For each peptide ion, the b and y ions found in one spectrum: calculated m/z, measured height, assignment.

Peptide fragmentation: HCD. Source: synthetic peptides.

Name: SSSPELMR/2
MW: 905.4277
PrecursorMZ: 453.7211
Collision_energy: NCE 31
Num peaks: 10
175.07 13 b2+
175.12 13 y1+
306.16 7 y2+
323.17 97 y5++
366.69 13 y6++
419.24 29 y3+
548.29 30 y4+
645.34 100 y5+
732.37 46 y6+
819.40 6 y7+

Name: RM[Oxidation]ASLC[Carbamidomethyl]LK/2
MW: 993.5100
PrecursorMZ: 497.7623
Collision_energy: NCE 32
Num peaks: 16
147.11 100 y1+
231.61 4 b4++
260.20 47 y2+
288.15 6 b5++
304.14 1 b2+
368.17 7 b6++
375.18 2 b3+
420.23 15 y3+
462.21 15 b4+
533.31 3 y4+
575.30 72 b5+
620.34 4 y5+
691.38 6 y6+
735.33 68 b6+
838.42 3 y7+
848.41 26 b7+

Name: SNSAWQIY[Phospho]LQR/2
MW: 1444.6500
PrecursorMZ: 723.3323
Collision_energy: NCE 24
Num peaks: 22
175.12 16 y1+
202.08 23 b2+
289.11 22 b3+
303.18 9 y2+
360.15 28 b4+
416.26 16 y3+
450.72 1 y6++
543.76 32 y7++
546.23 24 b5+
579.28 5 y8++
622.79 25 y9++
659.29 75 y4+
674.29 15 b6+
772.38 76 y5+
787.37 14 b7+
900.43 43 y6+
1030.40 4 b8+
1086.51 100 y7+
1143.49 4 b9+
1157.55 25 y8+
1244.58 17 y9+
1271.55 4 b10+

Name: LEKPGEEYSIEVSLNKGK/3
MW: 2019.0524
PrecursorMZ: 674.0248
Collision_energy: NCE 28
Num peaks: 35
147.11 3 y1+
204.13 5 y2+
243.13 14 b2+
323.70 5 y6++
332.23 4 y3+
371.23 3 b3+
373.23 8 y7++
437.75 6 y8++
446.27 9 y4+
473.73 1 b8++
494.30 5 y9++
517.25 6 b9++
537.81 4 y10++
559.36 9 y5+
573.79 2 b10++
619.34 3 y11++
638.31 7 b11++
646.39 39 y6+
654.35 2 b6+
683.86 2 y12++
745.46 30 y7+
776.90 4 y14++
783.39 6 b7+
825.42 100 y15++
874.50 35 y8+
889.47 22 y16++
937.48 1 b17++
946.45 6 b8+
953.99 5 y17++
987.58 9 y9+
1033.48 17 b9+
1074.62 8 y10+
1146.57 5 b10+
1237.68 3 y11+
1275.61 6 b11+

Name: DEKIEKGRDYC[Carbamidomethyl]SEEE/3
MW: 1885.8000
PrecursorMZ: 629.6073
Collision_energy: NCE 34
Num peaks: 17
148.06 100 y1+
245.08 11 b2+
277.10 11 y2+
373.17 12 b3+
406.15 1 y3+
478.76 3 b8++
486.26 25 b4+
536.28 9 b9++
615.30 11 b5+
617.81 9 b10++
697.82 24 b11++
741.34 30 b12++
757.83 3 y12++
805.86 64 b13++
821.87 4 y13++
870.38 32 b14++
1071.54 2 b9+

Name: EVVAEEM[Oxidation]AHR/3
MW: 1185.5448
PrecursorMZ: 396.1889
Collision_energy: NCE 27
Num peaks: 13
175.12 11 y1+
229.12 6 b2+
265.63 2 y4++
312.18 9 y2+
330.15 11 y5++
383.21 13 y3+
394.67 25 y6++
430.19 100 y7++
479.72 26 y8++
530.25 10 y4+
659.29 20 y5+
788.34 12 y6+
859.37 8 y7+

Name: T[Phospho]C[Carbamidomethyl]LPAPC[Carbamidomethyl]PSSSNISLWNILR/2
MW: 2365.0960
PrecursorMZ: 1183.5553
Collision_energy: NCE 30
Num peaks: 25
175.12 7 y1+
288.20 6 y2+
342.05 6 b2+
401.29 3 y3+
455.14 9 b3+
515.33 11 y4+
623.23 1 b5+
701.41 12 y5+
743.90 13 y13++
814.49 4 y6+
823.92 6 y14++
872.45 91 y15++
901.53 14 y7+
907.96 7 y16++
956.49 100 y17++
1013.03 11 y18++
1014.61 4 y8+
1128.65 5 y9+
1215.68 7 y10+
1302.72 7 y11+
1389.75 3 y12+
1486.80 32 y13+
1646.83 2 y14+
1743.88 12 y15+
1911.97 4 y17+